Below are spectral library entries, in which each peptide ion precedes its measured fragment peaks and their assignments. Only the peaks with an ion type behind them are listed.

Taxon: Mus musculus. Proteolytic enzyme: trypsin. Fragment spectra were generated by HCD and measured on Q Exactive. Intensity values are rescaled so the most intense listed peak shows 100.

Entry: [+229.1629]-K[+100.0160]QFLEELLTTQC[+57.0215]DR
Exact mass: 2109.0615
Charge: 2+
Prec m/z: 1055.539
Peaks
112.087 (4.8) <Imm-R-NH3>
120.081 (19.5) <Imm-F>
158.093 (12.0) <y1-NH3>
175.119 (67.4) <y1>
230.170 (100.0) <tag ion>
243.134 (5.7) <int. LE>
259.093 (5.0) <int. EE>
290.146 (4.5) <y2>
372.177 (5.1) <int. LEE>
433.151 (10.2) <y3-NH3>
450.178 (6.5) <y3>
458.282 (51.3) <b1>
558.346 (8.6) <a2>
578.235 (5.2) <y4>
586.341 (34.2) <b2>
679.285 (7.3) <y5>
705.415 (16.8) <a3>
733.407 (26.5) <b3>
780.329 (10.2) <y6>
818.496 (10.0) <a4>
846.490 (17.3) <b4>
893.410 (6.6) <y7>
975.534 (15.4) <b5>
1047.029 (6.7) <parent-NH3^2>
1076.589 (4.4) <a6>
1104.579 (16.8) <b6>
1135.541 (5.7) <y9>
1217.665 (9.2) <b7>
1218.667 (11.3) <b7 M+1>
1264.577 (6.3) <y10>
1330.746 (4.3) <b8>
Match probability: 0.90

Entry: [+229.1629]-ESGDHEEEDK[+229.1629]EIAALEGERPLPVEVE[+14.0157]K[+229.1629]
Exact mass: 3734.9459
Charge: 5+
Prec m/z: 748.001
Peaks
102.055 (9.1) <Imm-E>
110.072 (85.1) <Imm-H>
230.170 (70.2) <tag ion>
251.166 (6.5) <y2-H2O^2>
326.171 (6.0) <int. PVE>
331.218 (6.5) <a1>
359.213 (11.6) <b1>
369.175 (7.9) <b5-H2O^2>
376.276 (62.6) <y1>
378.180 (49.5) <b5^2>
433.695 (6.3) <b6-H2O^2>
442.701 (40.0) <b6^2>
487.308 (10.7) <int. K[+229.1629]E>
507.223 (19.8) <b7^2>
519.335 (49.1) <y2>
538.927 (18.8) <b10^3>
539.261 (20.9) <b10^3 M+1>
571.744 (9.3) <b8^2>
581.941 (65.7) <b11^3>
602.336 (6.6) <int. EDK[+229.1629]>
618.294 (100.0) <b4>
618.402 (30.1) <y3>
629.256 (9.6) <b9^2>
643.315 (17.5) <b13^3>
655.407 (7.9) <y9^2>
666.993 (8.3) <b14^3>
731.377 (6.7) <int. EEDK[+229.1629]>
755.352 (11.2) <b5>
812.960 (22.2) <y12^2>
827.157 (7.1) <y18^3>
827.492 (13.4) <y18^3 M+1>
869.502 (13.6) <y13^2>
872.407 (8.1) <b11^2>
905.022 (13.0) <y14^2>
931.806 (10.4) <b21^3>
940.539 (20.5) <y15^2>
943.566 (12.2) <y6>
951.529 (8.6) <y21^3>
964.476 (6.3) <b13^2>
1040.191 (8.7) <b24^3>
1153.708 (6.9) <y8>
1257.507 (6.0) <b9>
Match probability: 0.90

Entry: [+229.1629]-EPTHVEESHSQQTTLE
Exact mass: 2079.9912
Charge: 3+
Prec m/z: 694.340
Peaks
102.056 (16.7) <Imm-E>
110.072 (100.0) <Imm-H>
148.061 (30.2) <y1>
230.170 (23.9) <tag ion>
261.144 (16.8) <y2>
331.221 (17.1) <a1>
347.690 (54.9) <b4^2>
359.214 (41.0) <b1>
461.745 (16.0) <b6^2>
526.267 (19.8) <b7^2>
539.302 (19.5) <b3-H2O>
557.314 (41.2) <b3>
560.781 (12.3) <b8-H2O^2>
569.785 (14.3) <b8^2>
672.825 (11.9) <b10-H2O^2>
681.831 (17.2) <b10^2>
Match probability: 0.99

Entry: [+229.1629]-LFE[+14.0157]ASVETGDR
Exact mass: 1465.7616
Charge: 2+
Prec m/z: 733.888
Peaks
102.056 (3.3) <Imm-E>
120.081 (9.4) <Imm-F>
158.093 (13.9) <y1-NH3>
175.119 (47.9) <y1>
230.171 (100.0) <tag ion>
315.260 (17.1) <a1>
330.141 (2.0) <y3-NH3>
343.255 (27.8) <b1>
431.190 (2.3) <y4-NH3>
448.216 (15.5) <y4>
490.323 (18.9) <b2>
605.386 (2.0) <a3>
633.382 (13.4) <b3>
704.420 (5.0) <b4>
763.454 (2.1) <a5>
773.436 (6.2) <b5-H2O>
791.450 (11.5) <b5>
834.396 (2.6) <y8>
977.453 (3.1) <y9>
1019.562 (4.5) <b7>
1124.524 (7.3) <y10>
Match probability: 0.90

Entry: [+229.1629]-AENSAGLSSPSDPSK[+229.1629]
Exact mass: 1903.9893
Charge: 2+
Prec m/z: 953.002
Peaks
230.170 (39.4) <tag ion>
273.212 (3.3) <a1>
301.207 (8.7) <b1>
376.276 (24.5) <y1>
402.255 (2.8) <a2>
430.250 (13.9) <b2>
445.295 (1.6) <y2-H2O>
463.308 (6.8) <y2>
542.350 (3.1) <y3-H2O>
544.292 (6.6) <b3>
560.361 (100.0) <y3>
603.331 (3.2) <a4>
631.326 (11.3) <b4>
674.368 (2.9) <a5>
702.360 (6.8) <b5>
759.384 (11.6) <b6>
844.470 (3.1) <a7>
859.471 (3.1) <y6>
872.467 (6.8) <b7>
941.492 (2.5) <b8-H2O>
946.507 (2.3) <y7>
959.501 (7.8) <b8>
1028.520 (2.1) <b9-H2O>
1046.530 (6.0) <b9>
1328.621 (2.8) <b12-NH3>
1345.654 (11.2) <b12>
Match probability: 0.99